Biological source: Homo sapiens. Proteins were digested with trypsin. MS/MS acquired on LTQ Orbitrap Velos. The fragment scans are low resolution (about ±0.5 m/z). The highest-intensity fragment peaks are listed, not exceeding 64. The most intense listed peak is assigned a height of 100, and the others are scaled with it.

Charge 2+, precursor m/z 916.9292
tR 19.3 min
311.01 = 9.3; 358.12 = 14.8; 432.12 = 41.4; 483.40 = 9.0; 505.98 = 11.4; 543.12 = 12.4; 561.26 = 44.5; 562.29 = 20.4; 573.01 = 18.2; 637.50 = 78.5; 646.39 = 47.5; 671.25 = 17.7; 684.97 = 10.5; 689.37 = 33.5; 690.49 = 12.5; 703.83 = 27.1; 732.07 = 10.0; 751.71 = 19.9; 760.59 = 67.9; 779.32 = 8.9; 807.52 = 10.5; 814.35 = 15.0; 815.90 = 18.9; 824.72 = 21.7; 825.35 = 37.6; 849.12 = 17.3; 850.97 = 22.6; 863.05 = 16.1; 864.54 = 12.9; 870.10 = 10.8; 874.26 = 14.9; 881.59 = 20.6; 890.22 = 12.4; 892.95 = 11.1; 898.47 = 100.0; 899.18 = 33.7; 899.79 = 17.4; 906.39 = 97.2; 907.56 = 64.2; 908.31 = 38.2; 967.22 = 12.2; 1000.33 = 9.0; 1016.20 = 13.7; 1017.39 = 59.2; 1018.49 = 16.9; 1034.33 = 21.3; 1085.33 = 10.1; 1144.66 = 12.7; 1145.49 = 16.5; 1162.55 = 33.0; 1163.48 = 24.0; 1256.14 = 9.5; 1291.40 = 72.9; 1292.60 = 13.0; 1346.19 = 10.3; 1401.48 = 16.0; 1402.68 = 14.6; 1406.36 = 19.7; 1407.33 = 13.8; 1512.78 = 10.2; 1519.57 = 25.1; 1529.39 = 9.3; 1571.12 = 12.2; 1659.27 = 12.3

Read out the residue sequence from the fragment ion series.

The precursor has m/z 916.9292 and charge 2+, which gives a neutral mass of 1831.844 Da.

y series, read from the C-terminus, starting from water plus a proton (19.018):
y(n) 432.12: +413.10 = a stretch of undetermined residues
y(n) 561.26: +129.14 = E
y(n) 689.37: +128.11 = K/Q
y(n) 849.12: +159.75 = C(+57.02)
y(n) 906.39: +57.27 = G
y(n) 1034.33: +127.94 = K/Q
y(n) 1162.55: +128.22 = K/Q
y(n) 1291.40: +128.85 = E
y(n) 1406.36: +114.96 = D
y(n) 1519.57: +113.21 = L/I
Last y -> MH+ (whole peptide): 313.28 = a stretch of undetermined residues

Stepping through the b ions from the N-terminus, beginning from a proton (1.007):
b(n) 671.25: +670.24 = a stretch of undetermined residues
b(n) 1401.48: +730.23 = a stretch of undetermined residues
Beyond the last b ion, up to the whole peptide (MH+, less water): 413.36 = a stretch of undetermined residues

Putting the steps together: {313.28}LDE(K/Q)(K/Q)GC[Carbamidomethyl](K/Q)E{413.10}. This is not a full sequence. Any L could be I.

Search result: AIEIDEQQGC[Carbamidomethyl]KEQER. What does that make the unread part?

313.28 = AIE (calculated 313.164)
413.10 = QER (calculated 413.202)
Peptide mass: 1831.837 Da (calculated).

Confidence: 99%
Peak labels: y3 432.12 | y4-H2O 543.12 | y4 561.26 | y4 isotope 562.29 | y10^2 646.39 | b6 671.25 | y5 689.37 | y5 isotope 690.49 | y11^2 703.83 | y12^2 760.59 | y13^2 825.35 | y6 849.12 | y14^2 881.59 | y7 906.39 | y7 isotope 907.56 | precursor-H2O^2 908.31 | b9-NH3 967.22 | y8 1034.33 | y9-NH3 1145.49 | y9 1162.55 | y9 isotope 1163.48 | y10 1291.40 | y10 isotope 1292.60 | b12 1401.48 | y11 1406.36 | y11 isotope 1407.33 | y12 1519.57